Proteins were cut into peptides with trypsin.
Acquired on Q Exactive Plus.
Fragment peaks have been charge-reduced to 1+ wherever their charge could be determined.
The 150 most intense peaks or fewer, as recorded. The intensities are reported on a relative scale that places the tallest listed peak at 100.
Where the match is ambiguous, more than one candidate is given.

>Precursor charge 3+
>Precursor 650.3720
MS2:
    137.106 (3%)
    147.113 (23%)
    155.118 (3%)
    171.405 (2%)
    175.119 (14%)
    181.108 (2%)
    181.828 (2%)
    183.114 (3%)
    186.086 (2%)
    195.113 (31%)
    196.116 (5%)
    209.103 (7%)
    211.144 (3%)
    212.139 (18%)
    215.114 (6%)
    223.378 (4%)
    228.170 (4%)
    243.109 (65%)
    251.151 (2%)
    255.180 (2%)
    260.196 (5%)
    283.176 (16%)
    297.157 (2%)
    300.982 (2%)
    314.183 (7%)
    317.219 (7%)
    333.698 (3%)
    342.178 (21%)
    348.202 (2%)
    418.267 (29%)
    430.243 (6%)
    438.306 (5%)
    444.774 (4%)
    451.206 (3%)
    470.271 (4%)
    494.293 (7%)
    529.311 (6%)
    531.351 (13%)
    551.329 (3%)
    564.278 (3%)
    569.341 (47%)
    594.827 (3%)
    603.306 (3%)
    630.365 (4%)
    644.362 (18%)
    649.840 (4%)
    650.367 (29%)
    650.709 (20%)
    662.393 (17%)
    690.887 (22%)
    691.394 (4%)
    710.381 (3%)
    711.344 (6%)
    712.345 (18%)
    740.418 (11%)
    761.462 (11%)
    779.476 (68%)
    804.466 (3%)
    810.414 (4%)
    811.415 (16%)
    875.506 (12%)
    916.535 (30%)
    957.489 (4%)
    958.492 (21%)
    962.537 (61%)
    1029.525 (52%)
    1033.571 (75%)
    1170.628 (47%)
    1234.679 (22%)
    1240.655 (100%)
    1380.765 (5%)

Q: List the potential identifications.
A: GGQVKVPIHASNVMITGLK
Confidence: 0.99
Alternative assignments: none

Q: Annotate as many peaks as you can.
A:
147.11 y1
181.11 int. HA-CO
186.09 int. GQ
209.10 int. HA
211.14 int. PI
215.11 a3
228.17 int. VK
243.11 b3
251.15 int. IH
260.20 y2
314.18 a4
317.22 y3
333.70 b7++
342.18 b4
348.20 int. PIH
418.27 y4
438.31 int. KVPI
470.27 b5
494.29 b10++
531.35 y5
551.33 b6-H2O
569.34 b6
594.83 b12++
644.36 b13++
650.37 p+++
662.39 y6
690.89 y13++
691.39 y13++ isotope
740.42 y14++
761.46 y7
779.48 b8
804.47 y15++
875.51 y8
916.54 b9
962.54 y9
1033.57 y10
1170.63 y11
1380.77 y13

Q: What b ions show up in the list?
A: b3, b4, b5, b6, b7, b8, b9, b10, b12 and b13.